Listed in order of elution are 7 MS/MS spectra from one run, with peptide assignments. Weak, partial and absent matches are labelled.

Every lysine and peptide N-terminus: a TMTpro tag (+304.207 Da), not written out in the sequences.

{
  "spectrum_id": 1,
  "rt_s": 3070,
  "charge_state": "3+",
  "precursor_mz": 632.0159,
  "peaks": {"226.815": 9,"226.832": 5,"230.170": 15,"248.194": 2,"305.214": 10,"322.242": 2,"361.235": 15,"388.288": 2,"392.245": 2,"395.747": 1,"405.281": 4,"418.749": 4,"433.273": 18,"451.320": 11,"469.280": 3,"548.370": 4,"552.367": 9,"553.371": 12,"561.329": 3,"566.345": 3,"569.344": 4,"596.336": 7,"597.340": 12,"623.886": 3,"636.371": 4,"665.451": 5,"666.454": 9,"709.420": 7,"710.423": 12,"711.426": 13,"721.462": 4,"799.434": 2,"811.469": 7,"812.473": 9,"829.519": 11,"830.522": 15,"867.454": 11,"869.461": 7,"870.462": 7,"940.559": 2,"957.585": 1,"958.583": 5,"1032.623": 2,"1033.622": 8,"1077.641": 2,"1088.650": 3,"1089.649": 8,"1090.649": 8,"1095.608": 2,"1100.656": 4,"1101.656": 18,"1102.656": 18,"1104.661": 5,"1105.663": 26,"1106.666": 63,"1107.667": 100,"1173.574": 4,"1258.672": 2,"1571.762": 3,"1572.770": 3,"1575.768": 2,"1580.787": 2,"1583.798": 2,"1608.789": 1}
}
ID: SMLYSATN[Deamidated]GGKR
P(correct): 70%
Precursor neutral mass: 1893.026 Da
Peak identities:
361.235 y_4²⁺
305.214 whole tag
721.462 y_4
418.749 y_5²⁺
1173.574 b_8
636.371 b_3
799.434 b_4
1258.672 y_9
1095.608 y_8
392.245 b_1

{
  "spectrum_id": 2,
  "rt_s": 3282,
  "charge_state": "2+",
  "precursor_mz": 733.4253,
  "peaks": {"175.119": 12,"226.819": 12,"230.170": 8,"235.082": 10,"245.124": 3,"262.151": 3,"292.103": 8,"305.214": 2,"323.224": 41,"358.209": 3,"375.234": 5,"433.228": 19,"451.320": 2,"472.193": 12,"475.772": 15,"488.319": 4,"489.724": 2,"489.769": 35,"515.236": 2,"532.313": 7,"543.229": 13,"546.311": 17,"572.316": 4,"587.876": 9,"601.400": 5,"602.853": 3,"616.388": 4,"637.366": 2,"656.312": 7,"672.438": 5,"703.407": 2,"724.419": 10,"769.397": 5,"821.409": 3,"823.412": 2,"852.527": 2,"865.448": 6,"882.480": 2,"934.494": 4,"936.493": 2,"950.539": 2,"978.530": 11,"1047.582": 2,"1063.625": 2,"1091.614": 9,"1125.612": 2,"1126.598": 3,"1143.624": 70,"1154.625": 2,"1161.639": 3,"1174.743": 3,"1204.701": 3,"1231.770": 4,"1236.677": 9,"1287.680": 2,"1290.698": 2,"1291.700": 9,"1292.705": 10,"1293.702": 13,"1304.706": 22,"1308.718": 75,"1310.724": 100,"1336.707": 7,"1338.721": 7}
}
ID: HN[Ammonia-loss]GPTALILSR
P(correct): 70%
Precursor neutral mass: 1464.836 Da
Peak identities:
489.769 b_7²⁺
433.228 b_6²⁺
546.311 b_8²⁺
175.119 y_1
978.530 b_7
724.419 prec-H2O²⁺
1091.614 b_8
865.448 b_6
672.438 y_6
601.400 y_5
375.234 y_3
488.319 y_4
262.151 y_2
602.853 b_9²⁺
1204.701 b_9
245.124 y_2-NH3
358.209 y_3-NH3
305.214 whole tag
950.539 a_7
1063.625 a_8
852.527 y_8-H2O
637.366 b_10-H2O²⁺

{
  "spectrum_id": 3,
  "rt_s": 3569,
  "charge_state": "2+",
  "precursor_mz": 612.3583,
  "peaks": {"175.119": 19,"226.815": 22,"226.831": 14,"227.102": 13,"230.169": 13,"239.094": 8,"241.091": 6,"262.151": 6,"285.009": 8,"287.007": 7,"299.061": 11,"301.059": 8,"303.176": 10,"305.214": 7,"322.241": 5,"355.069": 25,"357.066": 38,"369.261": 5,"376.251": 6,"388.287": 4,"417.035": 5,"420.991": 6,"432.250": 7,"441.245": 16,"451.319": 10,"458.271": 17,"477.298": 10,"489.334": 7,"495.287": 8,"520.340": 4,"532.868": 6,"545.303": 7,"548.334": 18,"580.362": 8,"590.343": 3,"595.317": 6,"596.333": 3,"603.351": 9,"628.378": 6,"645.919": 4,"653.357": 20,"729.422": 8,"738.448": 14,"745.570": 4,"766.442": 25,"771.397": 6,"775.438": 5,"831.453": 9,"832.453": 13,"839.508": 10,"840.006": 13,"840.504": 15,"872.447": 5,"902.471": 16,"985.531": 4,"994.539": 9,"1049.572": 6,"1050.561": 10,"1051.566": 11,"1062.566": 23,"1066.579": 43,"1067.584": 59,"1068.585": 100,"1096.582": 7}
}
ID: W[Trp->Kynurenin]TGIPVSR
P(correct): 90%
Precursor neutral mass: 1222.702 Da
Peak identities:
766.442 b_4
653.357 b_3
175.119 y_1
458.271 y_4
441.245 y_4-NH3
738.448 a_4
603.351 prec-H2O²⁺
729.422 y_7
495.287 b_1
305.214 whole tag
628.378 y_6
262.151 y_2
596.333 b_2

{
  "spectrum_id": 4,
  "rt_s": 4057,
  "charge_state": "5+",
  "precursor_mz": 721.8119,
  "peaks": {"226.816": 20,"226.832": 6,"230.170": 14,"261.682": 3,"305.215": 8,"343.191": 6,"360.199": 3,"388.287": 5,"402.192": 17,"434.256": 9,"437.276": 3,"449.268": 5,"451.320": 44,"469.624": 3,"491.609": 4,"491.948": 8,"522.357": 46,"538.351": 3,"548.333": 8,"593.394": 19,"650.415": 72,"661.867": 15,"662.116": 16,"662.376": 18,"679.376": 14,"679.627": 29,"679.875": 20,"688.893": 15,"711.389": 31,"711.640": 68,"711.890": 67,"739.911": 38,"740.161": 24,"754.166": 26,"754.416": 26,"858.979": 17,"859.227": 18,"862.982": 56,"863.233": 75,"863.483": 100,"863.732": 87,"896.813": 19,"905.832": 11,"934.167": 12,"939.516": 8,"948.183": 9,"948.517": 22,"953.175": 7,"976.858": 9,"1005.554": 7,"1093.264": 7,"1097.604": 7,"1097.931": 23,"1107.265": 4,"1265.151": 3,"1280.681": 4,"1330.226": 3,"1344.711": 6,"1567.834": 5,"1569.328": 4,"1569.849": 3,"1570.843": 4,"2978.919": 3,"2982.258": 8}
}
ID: GTEKTWEVSVMTVM[Oxidation]SFVRLFQAK via the M+2 peak
P(correct): 30%
Also possible: GTEKTWEVSVM[Oxidation]TVMSFVRLFQAK via the M+2 peak [15%]
The site of the modification is ambiguous.
Precursor neutral mass: 3604.023 Da (M+2 peak)
Peak identities for the leading candidate:
863.483 b_10²⁺
650.415 y_3
711.890 b_7-H2O²⁺
522.357 y_2
451.320 y_1
305.215 whole tag
939.516 y_13²⁺
1567.834 b_22-H2O²⁺
261.682 y_2²⁺

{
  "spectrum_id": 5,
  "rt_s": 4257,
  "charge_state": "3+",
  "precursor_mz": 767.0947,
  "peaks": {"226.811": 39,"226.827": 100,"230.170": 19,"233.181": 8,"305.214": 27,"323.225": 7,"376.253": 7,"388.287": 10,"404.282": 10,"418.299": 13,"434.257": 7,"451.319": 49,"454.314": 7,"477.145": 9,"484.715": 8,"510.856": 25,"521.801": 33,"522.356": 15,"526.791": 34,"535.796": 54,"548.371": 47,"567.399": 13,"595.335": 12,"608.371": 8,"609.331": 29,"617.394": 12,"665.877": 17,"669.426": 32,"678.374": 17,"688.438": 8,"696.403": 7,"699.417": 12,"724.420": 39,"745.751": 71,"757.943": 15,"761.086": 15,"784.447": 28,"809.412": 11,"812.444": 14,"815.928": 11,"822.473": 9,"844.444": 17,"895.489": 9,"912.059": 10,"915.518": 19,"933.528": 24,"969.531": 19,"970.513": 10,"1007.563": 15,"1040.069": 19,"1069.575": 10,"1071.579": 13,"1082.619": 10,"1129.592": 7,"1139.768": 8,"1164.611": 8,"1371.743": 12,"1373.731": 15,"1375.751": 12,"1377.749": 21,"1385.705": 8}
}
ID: ALQAGTSHFLGQN[Deamidated]FAK
P(correct): 98%
Precursor neutral mass: 2298.262 Da
Peak identities:
535.796 b_8²⁺
451.319 y_1
526.791 b_8-H2O²⁺
669.426 y_3
609.331 b_9²⁺
784.447 y_4
305.214 whole tag
933.528 b_7
969.531 y_6
915.518 b_7-H2O
665.877 b_10²⁺
522.356 y_2
761.086 prec-H2O³⁺
617.394 b_3
815.928 b_13²⁺
1082.619 y_7
895.489 y_5-NH3
688.438 b_4
376.253 b_1

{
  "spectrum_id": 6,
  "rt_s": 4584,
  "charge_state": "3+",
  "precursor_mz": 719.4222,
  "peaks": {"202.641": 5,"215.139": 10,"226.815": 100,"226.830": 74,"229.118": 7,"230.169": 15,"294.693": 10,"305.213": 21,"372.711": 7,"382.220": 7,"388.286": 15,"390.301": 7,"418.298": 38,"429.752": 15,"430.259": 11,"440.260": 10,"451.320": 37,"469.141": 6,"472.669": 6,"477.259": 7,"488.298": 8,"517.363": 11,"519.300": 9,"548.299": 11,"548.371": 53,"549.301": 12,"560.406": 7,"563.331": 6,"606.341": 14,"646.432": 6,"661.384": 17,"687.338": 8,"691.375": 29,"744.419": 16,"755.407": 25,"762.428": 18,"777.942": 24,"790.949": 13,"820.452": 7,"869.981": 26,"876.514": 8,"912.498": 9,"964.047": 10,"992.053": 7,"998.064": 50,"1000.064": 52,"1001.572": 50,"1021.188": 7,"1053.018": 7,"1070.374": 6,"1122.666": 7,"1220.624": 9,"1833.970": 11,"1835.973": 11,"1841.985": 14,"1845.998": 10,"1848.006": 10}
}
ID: IVSNTGALALDQVPK, carrying a sodium ion in place of a proton (+21.982 Da) at an undetermined site
P(correct): 40%
Precursor neutral mass: 2155.245 Da
Peak identities:
548.371 y_2
418.298 b_1
451.320 y_1
869.981 y_14²⁺
305.213 whole tag
517.363 b_2
912.498 y_5
876.514 b_6
390.301 a_1
820.452 y_13²⁺

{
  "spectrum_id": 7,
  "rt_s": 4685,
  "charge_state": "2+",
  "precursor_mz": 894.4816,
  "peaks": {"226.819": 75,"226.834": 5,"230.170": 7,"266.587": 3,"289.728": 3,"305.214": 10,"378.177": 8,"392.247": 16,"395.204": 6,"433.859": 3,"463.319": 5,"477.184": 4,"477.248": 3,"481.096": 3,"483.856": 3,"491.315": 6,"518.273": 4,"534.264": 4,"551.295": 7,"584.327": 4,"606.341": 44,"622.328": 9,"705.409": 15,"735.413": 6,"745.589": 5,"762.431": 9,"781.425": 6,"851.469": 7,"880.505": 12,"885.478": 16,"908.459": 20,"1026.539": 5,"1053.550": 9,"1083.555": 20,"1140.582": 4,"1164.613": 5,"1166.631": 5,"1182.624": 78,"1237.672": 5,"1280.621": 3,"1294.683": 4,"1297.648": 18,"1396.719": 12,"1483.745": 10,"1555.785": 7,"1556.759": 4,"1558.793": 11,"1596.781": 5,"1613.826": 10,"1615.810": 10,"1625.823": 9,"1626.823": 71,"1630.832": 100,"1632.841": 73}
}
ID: SVDVGTW[Trp->Kynurenin]IAGVGYR
P(correct): 90%
Precursor neutral mass: 1786.949 Da
Peak identities:
1182.624 y_11
606.341 b_3
908.459 y_8-NH3
1083.555 y_10
1297.648 y_12
885.478 prec-H2O²⁺
392.247 b_1
705.409 b_4
1396.719 y_13
305.214 whole tag
622.328 y_6
762.431 b_5
1053.550 b_7
378.177 y_3-NH3
551.295 y_5
735.413 y_7
491.315 b_2
395.204 y_3
1237.672 b_9
1164.613 y_11-H2O
463.319 a_2
1166.631 b_8
1026.539 y_9
534.264 y_5-NH3
1294.683 b_10
1280.621 y_12-NH3
477.248 y_4-NH3

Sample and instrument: Digestion of the proteins employed trypsin. Acquisition instrument: Orbitrap Fusion Lumos.